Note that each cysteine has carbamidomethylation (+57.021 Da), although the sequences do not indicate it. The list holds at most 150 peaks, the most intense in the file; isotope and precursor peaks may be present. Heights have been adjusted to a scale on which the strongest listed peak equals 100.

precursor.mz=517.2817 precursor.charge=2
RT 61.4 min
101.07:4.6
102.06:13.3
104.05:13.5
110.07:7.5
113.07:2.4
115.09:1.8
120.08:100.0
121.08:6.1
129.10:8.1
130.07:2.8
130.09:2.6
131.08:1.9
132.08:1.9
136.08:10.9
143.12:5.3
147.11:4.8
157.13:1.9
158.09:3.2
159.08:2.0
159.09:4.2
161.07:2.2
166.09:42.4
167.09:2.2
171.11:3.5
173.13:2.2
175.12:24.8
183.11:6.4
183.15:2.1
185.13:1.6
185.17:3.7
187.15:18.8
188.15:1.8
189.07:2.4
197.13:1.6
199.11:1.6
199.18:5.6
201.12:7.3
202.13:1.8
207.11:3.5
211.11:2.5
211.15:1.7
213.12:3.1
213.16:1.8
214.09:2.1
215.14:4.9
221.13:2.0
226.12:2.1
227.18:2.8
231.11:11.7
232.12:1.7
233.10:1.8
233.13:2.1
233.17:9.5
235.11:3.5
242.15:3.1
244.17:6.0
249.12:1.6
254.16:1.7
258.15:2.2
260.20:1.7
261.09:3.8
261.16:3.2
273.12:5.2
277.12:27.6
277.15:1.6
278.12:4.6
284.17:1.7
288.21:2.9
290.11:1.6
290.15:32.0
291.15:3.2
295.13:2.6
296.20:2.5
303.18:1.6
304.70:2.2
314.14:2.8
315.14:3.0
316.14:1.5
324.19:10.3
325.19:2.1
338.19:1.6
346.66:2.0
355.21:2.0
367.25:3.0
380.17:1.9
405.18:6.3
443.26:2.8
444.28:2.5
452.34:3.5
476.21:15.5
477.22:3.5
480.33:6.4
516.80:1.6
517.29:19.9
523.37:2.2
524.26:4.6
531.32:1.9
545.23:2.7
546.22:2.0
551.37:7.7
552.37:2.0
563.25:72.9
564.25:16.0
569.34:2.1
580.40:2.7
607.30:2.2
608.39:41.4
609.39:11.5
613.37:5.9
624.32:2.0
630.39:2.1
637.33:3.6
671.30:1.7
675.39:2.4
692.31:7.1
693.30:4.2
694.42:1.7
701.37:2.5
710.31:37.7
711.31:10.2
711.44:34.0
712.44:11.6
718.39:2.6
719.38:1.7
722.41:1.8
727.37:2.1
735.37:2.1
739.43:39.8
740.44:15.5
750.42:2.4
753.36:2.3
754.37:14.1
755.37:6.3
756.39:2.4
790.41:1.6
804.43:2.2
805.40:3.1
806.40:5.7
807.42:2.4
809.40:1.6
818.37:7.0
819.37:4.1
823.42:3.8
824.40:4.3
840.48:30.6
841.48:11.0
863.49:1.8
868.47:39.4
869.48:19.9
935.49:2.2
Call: RPIIAGMEF
Reliability: 99%
Modifications: none; Formula: C47H76N12O12S; Theoretical neutral mass: 1032.5426 Da; Precursor error: +6.0 ppm; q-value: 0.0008; Protein match: Sphingosine 1-phosphate receptor 1 (S1PR1, A0A6P9FCV6); Protein's organism: Zalophus californianus; Neutral mass: 1032.549 Da
Peak annotations:
y1	166.09
y2	295.13
b2	254.16
b3	367.25
b4	480.33
b5	551.37
b6	608.39
b6++	304.70
b7	739.43
b8	868.47
y2-H2O	277.12
b7-NH3	722.41
a4	452.34
a5	523.37
a6	580.40
a7	711.44
a8	840.48
int. IAG	242.15
Imm-E	102.06
Imm-M	104.05
Imm-F	120.08
Imm-F M+1	121.08
y1 M+1	167.09
y2-H2O M+1	278.12
b5 M+1	552.37
b6 M+1	609.39
a7 M+1	712.44
b7 M+1	740.44
a8 M+1	841.48
b8 M+1	869.48

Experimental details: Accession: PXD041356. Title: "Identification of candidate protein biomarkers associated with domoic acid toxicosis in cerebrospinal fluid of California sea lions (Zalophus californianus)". The sample analysed here came from Zalophus californianus. Proteomics of cerebrospinal fluid from stranded California sea lions to find candidate biomarkers of domoic acid toxicosis. Animals were grouped as acute toxicosis (n=8), chronic toxicosis (n=19) or no toxicosis (n=13), with 40 post-mortem CSF samples analysed label-free. Conditions of this sample: material: cerebrospinal fluid; setting: stranded animals in rehabilitation, collected post-mortem. Proteins were digested with trypsin. Spectrometer: Orbitrap Fusion Lumos.